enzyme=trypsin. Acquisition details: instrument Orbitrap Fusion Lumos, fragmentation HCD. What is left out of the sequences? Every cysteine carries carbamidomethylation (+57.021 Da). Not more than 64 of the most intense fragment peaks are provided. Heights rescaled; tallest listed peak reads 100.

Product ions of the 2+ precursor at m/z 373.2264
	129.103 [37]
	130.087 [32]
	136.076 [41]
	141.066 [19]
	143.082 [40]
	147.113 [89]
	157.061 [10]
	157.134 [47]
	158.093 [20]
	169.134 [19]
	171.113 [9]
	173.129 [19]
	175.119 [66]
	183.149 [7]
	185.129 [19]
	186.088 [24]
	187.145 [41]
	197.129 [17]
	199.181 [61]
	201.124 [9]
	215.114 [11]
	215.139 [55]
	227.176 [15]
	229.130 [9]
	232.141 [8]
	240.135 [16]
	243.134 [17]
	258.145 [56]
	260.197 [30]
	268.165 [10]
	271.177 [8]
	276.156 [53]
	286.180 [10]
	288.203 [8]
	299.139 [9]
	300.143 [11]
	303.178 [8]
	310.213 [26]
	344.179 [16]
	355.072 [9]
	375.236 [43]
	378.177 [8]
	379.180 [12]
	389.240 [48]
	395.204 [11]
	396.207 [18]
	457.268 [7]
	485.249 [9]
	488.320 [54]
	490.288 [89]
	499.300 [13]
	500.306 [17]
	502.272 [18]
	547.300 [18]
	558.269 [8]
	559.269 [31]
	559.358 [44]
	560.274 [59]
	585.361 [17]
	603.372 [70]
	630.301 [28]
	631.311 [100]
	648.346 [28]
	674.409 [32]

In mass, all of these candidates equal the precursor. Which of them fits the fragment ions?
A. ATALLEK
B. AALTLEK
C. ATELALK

AALTLEK, candidate B. b and y ions matched to peaks: 4 for A, 7 for B and 3 for C.

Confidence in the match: high
Assigned peaks:
- y1-H2O, 129.103
- y1-NH3, 130.087
- b2, 143.082
- y1, 147.113
- y2-H2O, 258.145
- y2, 276.156
- internal TLE, 344.179
- y3, 389.240
- internal LTLE, 457.268
- y4, 490.288
- y5-H2O, 585.361
- y5, 603.372
- y6, 674.409